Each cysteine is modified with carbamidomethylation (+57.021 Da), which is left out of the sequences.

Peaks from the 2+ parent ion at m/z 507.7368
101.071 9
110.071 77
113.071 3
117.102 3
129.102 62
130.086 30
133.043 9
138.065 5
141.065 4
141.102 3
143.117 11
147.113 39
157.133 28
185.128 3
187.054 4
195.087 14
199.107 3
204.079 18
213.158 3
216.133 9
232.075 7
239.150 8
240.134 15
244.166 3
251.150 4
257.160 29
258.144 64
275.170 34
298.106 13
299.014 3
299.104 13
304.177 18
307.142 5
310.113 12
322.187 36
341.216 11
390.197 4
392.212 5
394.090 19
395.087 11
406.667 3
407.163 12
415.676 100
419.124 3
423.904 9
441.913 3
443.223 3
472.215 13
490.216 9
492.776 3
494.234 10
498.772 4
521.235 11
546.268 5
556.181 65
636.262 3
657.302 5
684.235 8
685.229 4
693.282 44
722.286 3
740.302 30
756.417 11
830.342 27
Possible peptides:
#1 ALHGDMDQK: secure
Modified residues: none
Elemental formula: C41H67N13O15S
Theoretical neutral mass: 1013.4600 Da
Mass error: -1.0 ppm
Matched intensity: 69%
Cleavages seen: 8 of 8
Taxon: Homo sapiens
Measured neutral mass: 1013.459 Da
Peak assignments: 101.071 immonium Q, 110.071 immonium H, 129.102 y1-H2O, 130.086 y1-NH3, 147.113 y1, 157.133 a2, 185.128 b2, 195.087 internal HG, 251.150 internal LH, 257.160 y2-H2O, 258.144 y2-NH3, 275.170 y2, 304.177 b3-H2O, 310.113 internal HGD, 322.187 b3, 390.197 y3, 406.667 y7-H2O²⁺, 407.163 y7-NH3²⁺, 415.676 y7²⁺, 419.124 internal GDMD, 472.215 y8²⁺, 494.234 b5, 521.235 y4, 636.262 y5, 693.282 y6, 722.286 b7-H2O, 740.302 b7, 830.342 y7

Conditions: The sample analysed here came from Homo sapiens. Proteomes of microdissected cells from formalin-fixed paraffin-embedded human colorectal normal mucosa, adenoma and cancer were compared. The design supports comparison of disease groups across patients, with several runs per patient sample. MS2 fragmentation method: HCD.